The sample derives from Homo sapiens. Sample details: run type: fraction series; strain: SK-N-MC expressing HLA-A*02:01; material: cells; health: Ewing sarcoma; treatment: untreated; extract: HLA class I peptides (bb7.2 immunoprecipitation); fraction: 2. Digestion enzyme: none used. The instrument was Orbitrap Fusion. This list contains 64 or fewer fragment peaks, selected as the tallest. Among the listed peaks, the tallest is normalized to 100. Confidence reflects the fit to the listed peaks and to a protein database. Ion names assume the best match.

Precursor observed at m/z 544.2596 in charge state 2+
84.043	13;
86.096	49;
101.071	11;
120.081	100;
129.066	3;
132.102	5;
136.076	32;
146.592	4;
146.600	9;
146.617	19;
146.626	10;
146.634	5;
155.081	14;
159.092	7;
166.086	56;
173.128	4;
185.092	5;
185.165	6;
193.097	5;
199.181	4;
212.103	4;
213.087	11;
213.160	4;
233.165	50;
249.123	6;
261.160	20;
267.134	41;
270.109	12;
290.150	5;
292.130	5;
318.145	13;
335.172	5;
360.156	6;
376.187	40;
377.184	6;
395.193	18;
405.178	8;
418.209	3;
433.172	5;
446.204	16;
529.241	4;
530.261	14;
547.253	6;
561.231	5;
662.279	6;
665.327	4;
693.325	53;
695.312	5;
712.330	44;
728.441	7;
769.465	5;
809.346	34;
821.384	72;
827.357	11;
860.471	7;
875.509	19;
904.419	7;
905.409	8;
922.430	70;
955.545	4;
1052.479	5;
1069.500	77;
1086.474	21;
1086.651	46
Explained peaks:
| m/z | ion |
|---|---|
| 166.086 | y1 +F |
| 267.134 | y2 +T |
| 395.193 | y3 +Q |
| 712.330 | y6 +PGY |
| 827.357 | y7 +D |
| 261.160 | b2 +FI |
| 376.187 | b3 +D |
| 530.261 | b5 +PG |
| 693.325 | b6 +Y |
| 821.384 | b7 +Q |
| 922.430 | b8 +T |
| 249.123 | y2-H2O |
| 377.184 | y3-H2O |
| 809.346 | y7-H2O |
| 904.419 | b8-H2O |
| 905.409 | b8-NH3 |
| 233.165 | a2 |
| 665.327 | a6 |
| 155.081 | int(PG) |
| 185.092 | int(DP-CO) |
| 213.087 | int(DP) |
| 270.109 | int(DPG) |
| 292.130 | int(YQ) |
| 318.145 | int(PGY) |
| 433.172 | int(DPGY) |
| 446.204 | int(PGYQ) |
| 547.253 | int(PGYQT) |
| 84.043 | imm(Q-NH3) |
| 86.096 | imm(L/I) |
| 101.071 | imm(Q) |
| 120.081 | imm(F) |
| 136.076 | imm(Y) |
Likeliest peptide: FIDPGYQTF [near certain]
Formula: C53H70N10O15
Calculated mass: 1086.5022 Da
Precursor error: +2.2 ppm
Explained intensity: 72%
Backbone bonds with an ion: 6 of 8
Protein: Zinc finger MYM-type protein 2 (ZMYM2, Q9UBW7)
Position in protein: 1163-1171
Protein's organism: Homo sapiens